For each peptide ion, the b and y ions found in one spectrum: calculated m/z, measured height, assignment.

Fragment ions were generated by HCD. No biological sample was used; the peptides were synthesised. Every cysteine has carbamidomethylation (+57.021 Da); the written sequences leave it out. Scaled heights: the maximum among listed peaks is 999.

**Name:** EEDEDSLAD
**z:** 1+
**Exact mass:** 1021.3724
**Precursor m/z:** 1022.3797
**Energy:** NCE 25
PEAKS
1) mass=374.119;height=244 "b3"
2) mass=503.162;height=167 "b4"
3) mass=618.189;height=399 "b5"
4) mass=705.221;height=848 "b6"
5) mass=764.294;height=138 "y7"
6) mass=818.305;height=999 "b7"
7) mass=889.342;height=766 "b8"
$$$$

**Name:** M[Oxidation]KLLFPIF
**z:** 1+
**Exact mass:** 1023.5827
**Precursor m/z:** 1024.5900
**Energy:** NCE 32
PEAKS
1) mass=276.138;height=519 "b2"
2) mass=279.170;height=70 "y2"
3) mass=376.223;height=487 "y3"
4) mass=389.222;height=704 "b3"
5) mass=502.306;height=424 "b4"
6) mass=523.292;height=387 "y4"
7) mass=649.374;height=999 "b5"
8) mass=746.427;height=40 "b6"
9) mass=859.511;height=107 "b7"
$$$$

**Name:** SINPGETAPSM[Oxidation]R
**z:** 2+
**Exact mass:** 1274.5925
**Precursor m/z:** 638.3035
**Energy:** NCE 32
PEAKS
1) mass=175.119;height=36 "y1"
2) mass=201.123;height=518 "b2"
3) mass=315.166;height=257 "b3"
4) mass=322.154;height=6 "y2"
5) mass=409.186;height=22 "y3"
6) mass=469.241;height=9 "b5"
7) mass=481.224;height=999 "y9++"
8) mass=506.239;height=718 "y4"
9) mass=538.245;height=159 "y10++"
10) mass=577.276;height=343 "y5"
11) mass=598.283;height=25 "b6"
12) mass=678.324;height=488 "y6"
13) mass=699.331;height=14 "b7"
14) mass=770.368;height=11 "b8"
15) mass=807.367;height=191 "y7"
16) mass=864.388;height=323 "y8"
17) mass=961.441;height=922 "y9"
18) mass=1075.484;height=127 "y10"
$$$$

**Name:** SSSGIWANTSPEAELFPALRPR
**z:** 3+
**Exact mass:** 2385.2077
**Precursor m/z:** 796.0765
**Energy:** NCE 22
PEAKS
1) mass=175.071;height=19 "b2"
2) mass=175.119;height=8 "y1"
3) mass=262.103;height=7 "b3"
4) mass=319.125;height=111 "b4"
5) mass=355.227;height=15 "y6++"
6) mass=428.761;height=5 "y7++"
7) mass=432.209;height=260 "b5"
8) mass=585.343;height=5 "y10++"
9) mass=618.288;height=91 "b6"
10) mass=689.325;height=63 "b7"
11) mass=698.391;height=65 "y12++"
12) mass=741.907;height=100 "y13++"
13) mass=792.431;height=126 "y14++"
14) mass=803.368;height=20 "b8"
15) mass=849.452;height=315 "y15++"
16) mass=884.971;height=497 "y16++"
17) mass=904.416;height=10 "b9"
18) mass=978.010;height=999 "y17++"
19) mass=991.448;height=6 "b10"
20) mass=1034.552;height=40 "y18++"
21) mass=1063.063;height=49 "y19++"
22) mass=1106.579;height=31 "y20++"
$$$$

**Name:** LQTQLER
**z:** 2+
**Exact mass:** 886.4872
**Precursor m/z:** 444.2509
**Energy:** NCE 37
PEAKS
1) mass=175.119;height=399 "y1"
2) mass=242.150;height=152 "b2"
3) mass=304.162;height=134 "y2"
4) mass=343.198;height=63 "b3"
5) mass=417.246;height=194 "y3"
6) mass=545.304;height=187 "y4"
7) mass=646.352;height=999 "y5"
8) mass=774.410;height=190 "y6"
$$$$

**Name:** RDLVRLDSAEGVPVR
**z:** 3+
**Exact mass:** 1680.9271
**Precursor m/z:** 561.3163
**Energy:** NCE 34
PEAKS
1) mass=175.119;height=679 "y1"
2) mass=186.124;height=39 "y3++"
3) mass=272.135;height=101 "b2"
4) mass=274.187;height=22 "y2"
5) mass=320.698;height=122 "b5++"
6) mass=371.240;height=200 "y3"
7) mass=377.240;height=24 "b6++"
8) mass=385.219;height=60 "b3"
9) mass=434.754;height=999 "b7++"
10) mass=470.309;height=20 "y4"
11) mass=478.270;height=49 "b8++"
12) mass=484.288;height=96 "b4"
13) mass=513.788;height=38 "b9++"
14) mass=527.330;height=311 "y5"
15) mass=578.309;height=154 "b10++"
16) mass=606.820;height=312 "b11++"
17) mass=649.365;height=34 "y12++"
18) mass=656.354;height=526 "b12++"
19) mass=704.881;height=155 "b13++"
20) mass=705.907;height=212 "y13++"
21) mass=727.410;height=93 "y7"
22) mass=754.415;height=208 "b14++"
23) mass=763.420;height=144 "y14++"
24) mass=814.442;height=402 "y8"
25) mass=929.469;height=56 "y9"
26) mass=1042.553;height=52 "y10"
$$$$

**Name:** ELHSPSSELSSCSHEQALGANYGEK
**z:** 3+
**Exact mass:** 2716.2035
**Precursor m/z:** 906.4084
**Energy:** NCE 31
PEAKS
1) mass=147.113;height=200 "y1"
2) mass=243.134;height=48 "b2"
3) mass=276.155;height=71 "y2"
4) mass=333.177;height=268 "y3"
5) mass=380.193;height=999 "b3"
6) mass=467.225;height=535 "b4"
7) mass=496.240;height=334 "y4"
8) mass=610.283;height=255 "y5"
9) mass=658.815;height=68 "y12++"
10) mass=681.320;height=150 "y6"
11) mass=738.342;height=533 "y7"
12) mass=825.862;height=122 "y15++"
13) mass=851.426;height=316 "y8"
14) mass=867.384;height=87 "b8"
15) mass=869.378;height=205 "y16++"
16) mass=922.463;height=195 "y9"
17) mass=925.921;height=84 "y17++"
18) mass=933.900;height=101 "b17++"
19) mass=980.468;height=58 "b9"
20) mass=990.442;height=76 "y18++"
21) mass=1050.521;height=202 "y10"
22) mass=1054.471;height=56 "b20++"
23) mass=1077.474;height=83 "y20++"
24) mass=1126.000;height=797 "y21++"
25) mass=1169.516;height=283 "y22++"
26) mass=1179.564;height=203 "y11"
27) mass=1316.623;height=69 "y12"
28) mass=1401.595;height=52 "b13"
29) mass=1403.655;height=63 "y13"
$$$$

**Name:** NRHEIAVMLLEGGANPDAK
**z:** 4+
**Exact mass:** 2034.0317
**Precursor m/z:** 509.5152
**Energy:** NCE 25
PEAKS
1) mass=147.113;height=17 "y1"
2) mass=218.150;height=55 "y2"
3) mass=269.130;height=16 "b4++"
4) mass=272.640;height=14 "y5++"
5) mass=308.158;height=15 "y6++"
6) mass=325.672;height=12 "b5++"
7) mass=361.191;height=78 "b6++"
8) mass=365.180;height=49 "y8++"
9) mass=410.725;height=460 "b7++"
10) mass=429.701;height=13 "y9++"
11) mass=430.230;height=269 "y4"
12) mass=436.236;height=29 "b11+++"
13) mass=455.243;height=20 "b12+++"
14) mass=476.245;height=999 "b8++"
15) mass=532.787;height=790 "b9++"
16) mass=544.273;height=159 "y5"
17) mass=589.329;height=177 "b10++"
18) mass=615.310;height=57 "y6"
19) mass=653.850;height=78 "b11++"
20) mass=672.331;height=143 "y7"
21) mass=710.872;height=27 "b13++"
22) mass=729.353;height=539 "y8"
23) mass=820.442;height=137 "b7"
24) mass=858.395;height=221 "y9"
25) mass=951.483;height=137 "b8"
26) mass=1064.567;height=86 "b9"
$$$$

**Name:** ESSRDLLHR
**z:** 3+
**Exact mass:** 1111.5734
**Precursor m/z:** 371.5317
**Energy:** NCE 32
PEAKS
1) mass=156.593;height=81 "y2++"
2) mass=175.119;height=999 "y1"
3) mass=213.135;height=22 "y3++"
4) mass=312.178;height=503 "y2"
5) mass=401.209;height=32 "b7++"
6) mass=405.241;height=33 "y6++"
7) mass=425.262;height=287 "y3"
8) mass=448.757;height=97 "y7++"
9) mass=492.273;height=199 "y8++"
10) mass=538.346;height=49 "y4"
11) mass=575.242;height=55 "b5"
12) mass=653.373;height=38 "y5"
13) mass=688.326;height=22 "b6"
$$$$

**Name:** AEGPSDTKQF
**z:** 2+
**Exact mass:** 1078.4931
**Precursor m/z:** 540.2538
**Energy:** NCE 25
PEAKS
1) mass=166.086;height=227 "y1"
2) mass=201.087;height=504 "b2"
3) mass=258.108;height=160 "b3"
4) mass=294.145;height=88 "y2"
5) mass=355.161;height=8 "b4"
6) mass=363.177;height=8 "y6++"
7) mass=411.703;height=377 "y7++"
8) mass=422.240;height=52 "y3"
9) mass=440.214;height=999 "y8++"
10) mass=442.193;height=14 "b5"
11) mass=457.714;height=97 "b9++"
12) mass=504.735;height=97 "y9++"
13) mass=523.287;height=91 "y4"
14) mass=557.220;height=41 "b6"
15) mass=638.314;height=91 "y5"
16) mass=658.268;height=36 "b7"
17) mass=725.346;height=160 "y6"
18) mass=786.363;height=132 "b8"
19) mass=822.399;height=214 "y7"
20) mass=879.421;height=833 "y8"
21) mass=914.421;height=181 "b9"
22) mass=1008.463;height=16 "y9"
$$$$

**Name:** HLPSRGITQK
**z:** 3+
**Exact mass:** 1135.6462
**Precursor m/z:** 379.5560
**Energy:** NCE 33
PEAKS
1) mass=147.113;height=261 "y1"
2) mass=251.150;height=999 "b2"
3) mass=275.171;height=25 "y2"
4) mass=296.172;height=27 "b5++"
5) mass=324.682;height=58 "b6++"
6) mass=348.203;height=12 "b3"
7) mass=376.219;height=53 "y3"
8) mass=381.224;height=89 "b7++"
9) mass=395.233;height=17 "y7++"
10) mass=431.748;height=64 "b8++"
11) mass=443.759;height=389 "y8++"
12) mass=500.301;height=88 "y9++"
13) mass=546.325;height=24 "y5"
14) mass=761.442;height=15 "b7"
15) mass=789.458;height=54 "y7"
16) mass=886.510;height=39 "y8"
$$$$

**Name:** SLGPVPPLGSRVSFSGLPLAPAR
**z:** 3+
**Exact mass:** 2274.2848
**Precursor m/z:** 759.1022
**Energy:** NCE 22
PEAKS
1) mass=175.119;height=28 "y1"
2) mass=201.123;height=29 "b2"
3) mass=312.695;height=212 "y6++"
4) mass=343.209;height=23 "y3"
5) mass=355.198;height=411 "b4"
6) mass=414.246;height=26 "y4"
7) mass=441.264;height=30 "y9++"
8) mass=454.266;height=48 "b5"
9) mass=527.330;height=21 "y5"
10) mass=551.319;height=357 "b6"
11) mass=580.843;height=58 "b12++"
12) mass=624.383;height=453 "y6"
13) mass=685.899;height=19 "y13++"
14) mass=697.893;height=40 "b14++"
15) mass=729.415;height=31 "y14++"
16) mass=741.409;height=56 "b15++"
17) mass=757.926;height=124 "y15++"
18) mass=761.456;height=45 "b8"
19) mass=769.920;height=55 "b16++"
20) mass=794.488;height=31 "y8"
21) mass=826.462;height=449 "b17++"
22) mass=862.994;height=999 "y17++"
23) mass=911.520;height=101 "y18++"
24) mass=961.055;height=756 "y19++"
25) mass=1038.092;height=34 "y21++"
26) mass=1094.634;height=35 "y22++"
27) mass=1214.689;height=27 "y12"
28) mass=1651.917;height=24 "b17"
$$$$

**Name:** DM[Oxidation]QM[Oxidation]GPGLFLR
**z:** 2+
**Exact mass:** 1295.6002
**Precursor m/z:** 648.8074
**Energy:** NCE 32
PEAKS
1) mass=175.119;height=182 "y1"
2) mass=263.070;height=237 "b2"
3) mass=288.203;height=152 "y2"
4) mass=351.719;height=55 "y6++"
5) mass=380.229;height=27 "y7++"
6) mass=391.128;height=217 "b3"
7) mass=435.271;height=306 "y3"
8) mass=453.747;height=7 "y8++"
9) mass=517.776;height=53 "y9++"
10) mass=538.164;height=64 "b4"
11) mass=548.355;height=70 "y4"
12) mass=591.294;height=21 "y10++"
13) mass=595.185;height=20 "b5"
14) mass=605.377;height=77 "y5"
15) mass=702.430;height=449 "y6"
16) mass=759.451;height=999 "y7"
17) mass=862.343;height=8 "b8"
18) mass=906.487;height=281 "y8"
19) mass=1034.545;height=207 "y9"
$$$$